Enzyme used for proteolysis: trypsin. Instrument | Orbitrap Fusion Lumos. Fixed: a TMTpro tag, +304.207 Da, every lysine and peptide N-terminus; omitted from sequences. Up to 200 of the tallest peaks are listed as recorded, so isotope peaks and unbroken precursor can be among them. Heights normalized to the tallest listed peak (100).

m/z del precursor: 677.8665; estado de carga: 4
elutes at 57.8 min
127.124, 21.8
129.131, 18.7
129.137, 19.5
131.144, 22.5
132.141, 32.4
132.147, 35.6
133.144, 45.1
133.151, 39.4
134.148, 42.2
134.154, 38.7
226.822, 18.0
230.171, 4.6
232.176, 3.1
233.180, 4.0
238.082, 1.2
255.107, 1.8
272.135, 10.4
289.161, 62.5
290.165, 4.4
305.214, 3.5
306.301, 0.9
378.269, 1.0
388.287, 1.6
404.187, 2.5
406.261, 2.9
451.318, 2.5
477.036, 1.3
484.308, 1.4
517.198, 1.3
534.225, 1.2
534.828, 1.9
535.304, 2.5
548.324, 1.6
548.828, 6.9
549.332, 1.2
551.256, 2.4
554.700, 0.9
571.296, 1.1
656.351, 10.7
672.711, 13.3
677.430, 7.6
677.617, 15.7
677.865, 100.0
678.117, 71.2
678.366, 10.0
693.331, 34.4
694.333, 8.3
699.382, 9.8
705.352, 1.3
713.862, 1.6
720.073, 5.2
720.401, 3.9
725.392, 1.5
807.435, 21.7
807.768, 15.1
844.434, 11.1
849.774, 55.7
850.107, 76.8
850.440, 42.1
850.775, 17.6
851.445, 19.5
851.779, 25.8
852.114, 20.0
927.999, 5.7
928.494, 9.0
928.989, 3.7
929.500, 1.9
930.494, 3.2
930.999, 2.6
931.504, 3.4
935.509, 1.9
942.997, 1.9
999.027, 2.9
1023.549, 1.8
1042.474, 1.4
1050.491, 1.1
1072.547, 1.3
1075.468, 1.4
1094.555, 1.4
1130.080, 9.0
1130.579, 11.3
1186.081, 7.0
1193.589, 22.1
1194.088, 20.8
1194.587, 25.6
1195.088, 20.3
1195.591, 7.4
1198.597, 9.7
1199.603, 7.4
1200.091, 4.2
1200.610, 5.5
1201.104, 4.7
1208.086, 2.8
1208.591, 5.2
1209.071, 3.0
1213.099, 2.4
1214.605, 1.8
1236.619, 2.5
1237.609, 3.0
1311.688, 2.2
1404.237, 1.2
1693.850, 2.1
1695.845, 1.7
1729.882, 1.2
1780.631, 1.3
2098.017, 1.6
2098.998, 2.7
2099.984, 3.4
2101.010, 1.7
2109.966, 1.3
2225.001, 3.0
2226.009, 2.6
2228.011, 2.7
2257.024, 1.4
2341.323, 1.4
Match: TEKEWDKADAAFDNR
Assignment confidence: confident
Elemental formula: C101[13C]21H189N25[15N]6O37 | Precursor mass error: -0.7 ppm | Bond coverage: 10 of 14 | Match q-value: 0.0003 | Measured neutral mass: 2707.437 Da | Order not fixed by the main ion series: K7-D9, N14-R15
Ions assigned: 289.161 y2, 404.187 y3, 551.256 y4, 693.331 y6, 1311.688 y9, 656.351 y9++, 713.862 y10++, 725.392 y13+++, 406.261 b1, 535.304 b2, 484.308 b3++, 548.828 b4++, 699.382 b6++, 672.711 b9+++, 720.073 b11+++, 807.435 b13+++, 272.135 y2-NH3, 534.225 y4-NH3, 705.352 y10-NH3++, 378.269 a1, 677.865 prec++++, 305.214 intact tag, 127.124 reporter, 129.131 reporter, 129.137 reporter, 131.144 reporter, 132.141 reporter, 132.147 reporter, 133.144 reporter, 133.151 reporter, 134.148 reporter, 134.154 reporter, 290.165 y2 13C, 549.332 b4++ 13C, 678.117 prec++++ 13C, 678.366 prec++++ 13C2, 694.333 y6 13C, 807.768 b13+++ 13C